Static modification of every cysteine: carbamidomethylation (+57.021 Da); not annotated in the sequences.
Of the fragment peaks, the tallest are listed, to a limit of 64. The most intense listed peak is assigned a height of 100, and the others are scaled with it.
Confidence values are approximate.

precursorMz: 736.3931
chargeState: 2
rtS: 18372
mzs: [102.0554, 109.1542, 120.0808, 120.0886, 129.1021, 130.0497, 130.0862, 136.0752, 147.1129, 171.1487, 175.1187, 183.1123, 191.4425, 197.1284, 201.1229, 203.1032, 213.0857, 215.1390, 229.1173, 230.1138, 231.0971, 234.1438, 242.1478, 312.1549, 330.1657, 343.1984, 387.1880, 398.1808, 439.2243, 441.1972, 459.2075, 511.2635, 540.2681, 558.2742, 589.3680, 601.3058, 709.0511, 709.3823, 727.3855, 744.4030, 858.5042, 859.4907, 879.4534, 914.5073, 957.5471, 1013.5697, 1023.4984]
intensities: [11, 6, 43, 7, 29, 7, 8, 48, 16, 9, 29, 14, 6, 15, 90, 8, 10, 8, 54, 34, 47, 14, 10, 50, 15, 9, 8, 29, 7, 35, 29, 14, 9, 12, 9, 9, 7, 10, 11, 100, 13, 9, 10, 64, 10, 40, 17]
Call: DLTEVGLPWNISK (confidence 99%)
Molecular formula: C67H106N16O21 | Backbone bonds with an ion: 7 of 12 | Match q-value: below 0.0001 | Source protein: Oxaloacetate tautomerase FAHD1, mitochondrial (TRIADDRAFT_51068, B3SB72) | Protein positions: 98-110 | Neutral mass: 1470.772 Da | Order taken from the database: D1-L2, G6-L7, P8-I11
Explained peaks: y6 at 744.4030, a2 at 201.1229, y8 at 914.5073, b2 at 229.1173, b3-H2O at 312.1549, int. TE at 231.0971, y9 at 1013.5697, b4-H2O at 441.1972, b4 at 459.2075, y1-H2O at 129.1021, int. PWN at 398.1808, y1 at 147.1129, b3 at 330.1657, int. LT-H2O at 197.1284, y2 at 234.1438, int. LPWN at 511.2635, b5 at 558.2742, parent-H2O^2 at 727.3855, imm E at 102.0554, int. TE-H2O at 213.0857, b5-H2O at 540.2681, int. TE-CO at 203.1032, y1-NH3 at 130.0862, int. TEVG at 387.1880, int. LT at 215.1390

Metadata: Organism: Trichoplax sp. H2. Conditions of this sample: material: whole animals. The digesting enzyme was trypsin. Fragmentation: HCD; instrument: Q Exactive.